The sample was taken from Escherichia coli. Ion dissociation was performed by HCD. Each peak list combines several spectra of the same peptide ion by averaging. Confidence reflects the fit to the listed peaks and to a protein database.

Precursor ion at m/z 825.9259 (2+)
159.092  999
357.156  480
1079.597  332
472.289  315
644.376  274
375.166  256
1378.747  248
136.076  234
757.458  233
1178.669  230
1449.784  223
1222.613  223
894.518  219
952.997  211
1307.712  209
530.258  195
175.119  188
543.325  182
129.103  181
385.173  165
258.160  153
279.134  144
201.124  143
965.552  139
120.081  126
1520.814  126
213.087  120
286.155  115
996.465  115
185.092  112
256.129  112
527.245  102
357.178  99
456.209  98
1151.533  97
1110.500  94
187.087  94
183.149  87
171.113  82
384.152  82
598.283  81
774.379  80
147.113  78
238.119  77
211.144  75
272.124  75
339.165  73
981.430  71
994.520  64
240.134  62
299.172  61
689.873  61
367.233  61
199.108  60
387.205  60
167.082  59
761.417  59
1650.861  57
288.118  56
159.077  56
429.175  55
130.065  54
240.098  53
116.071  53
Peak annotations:
* 175.119 = y1
* 472.289 = y4
* 543.325 = y5
* 644.376 = y6
* 757.458 = y7
* 894.518 = y8
* 965.552 = y9
* 272.124 = b3
* 1650.861 = parent
First choice: EAAAEVN[Deamidated]AHLTAPLSR
Assignment confidence: confident, 99%
Chemical formula: C70H115N21O25 | Matched intensity: 18% | Bond coverage: 8 of 15 | Protein match: tRNA uridine 5-carboxymethylaminomethyl modification enzyme MnmG (mnmG, P0A6U3) | Order taken from the database: E1-A3, A4-N7, P13-S15